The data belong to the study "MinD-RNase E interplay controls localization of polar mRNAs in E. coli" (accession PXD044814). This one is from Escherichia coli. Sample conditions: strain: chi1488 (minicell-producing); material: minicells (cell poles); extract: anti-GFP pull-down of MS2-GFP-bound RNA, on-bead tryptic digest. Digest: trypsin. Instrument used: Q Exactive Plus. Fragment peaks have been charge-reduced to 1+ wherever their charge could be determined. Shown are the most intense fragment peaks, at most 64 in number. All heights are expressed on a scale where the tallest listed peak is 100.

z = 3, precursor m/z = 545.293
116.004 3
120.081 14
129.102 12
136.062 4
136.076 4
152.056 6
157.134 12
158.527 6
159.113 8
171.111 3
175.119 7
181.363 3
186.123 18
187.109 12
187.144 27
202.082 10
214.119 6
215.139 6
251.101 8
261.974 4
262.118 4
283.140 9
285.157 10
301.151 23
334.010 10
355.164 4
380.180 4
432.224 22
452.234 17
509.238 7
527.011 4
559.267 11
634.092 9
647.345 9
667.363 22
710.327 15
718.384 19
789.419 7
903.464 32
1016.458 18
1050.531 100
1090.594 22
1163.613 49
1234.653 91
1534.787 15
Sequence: VSNVAIFNAATGKADR 0.99
Monoisotopic mass: 1632.8584 Da
Explained intensity: 69%
Organism: Escherichia coli
Residues whose order the peaks leave open: T11-D15
Assignments:
- Imm-F, 120.081
- a2, 159.113
- internal VA, 171.111
- y1, 175.119
- internal GK, 186.123
- b2, 187.109
- internal SN, 202.082
- internal NV, 214.119
- internal FN, 262.118
- b3-18, 283.140
- internal NVA, 285.157
- b3, 301.151
- y9^2, 452.234
- y6, 647.345
- y13^2, 667.363
- y7, 718.384
- y8, 789.419
- y9, 903.464
- y10, 1050.531
- y11, 1163.613
- y12, 1234.653
- y15, 1534.787